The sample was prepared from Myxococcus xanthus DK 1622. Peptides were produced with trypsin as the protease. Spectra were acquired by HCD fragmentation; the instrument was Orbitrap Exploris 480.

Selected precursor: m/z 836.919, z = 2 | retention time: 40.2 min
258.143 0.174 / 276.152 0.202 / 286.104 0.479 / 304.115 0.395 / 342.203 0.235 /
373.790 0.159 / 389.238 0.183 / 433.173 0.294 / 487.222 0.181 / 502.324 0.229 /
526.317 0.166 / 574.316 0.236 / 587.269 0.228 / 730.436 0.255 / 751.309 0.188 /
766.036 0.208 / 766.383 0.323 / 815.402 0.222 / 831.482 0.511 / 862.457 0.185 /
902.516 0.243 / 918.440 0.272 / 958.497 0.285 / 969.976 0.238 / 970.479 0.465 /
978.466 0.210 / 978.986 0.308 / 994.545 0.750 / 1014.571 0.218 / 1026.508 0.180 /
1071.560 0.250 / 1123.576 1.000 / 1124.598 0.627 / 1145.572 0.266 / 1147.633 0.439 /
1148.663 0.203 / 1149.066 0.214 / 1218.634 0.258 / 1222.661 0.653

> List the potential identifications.
TDSFVEYTVELLEK
Chance of being right: 99%

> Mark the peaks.
- 258.143: y(2)-H2O
- 276.152: y(2)
- 286.104: b(3)-H2O
- 304.115: b(3)
- 342.203: int VEL
- 389.238: y(3)
- 433.173: b(4)-H2O
- 502.324: y(4)
- 730.436: y(6)
- 831.482: y(7)
- 994.545: y(8)
- 1123.576: y(9)
- 1222.661: y(10)

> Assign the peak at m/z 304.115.
m/z 304.115 is b(3): the first 3 residues (TDS), charge 1+.

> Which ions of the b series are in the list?
b3.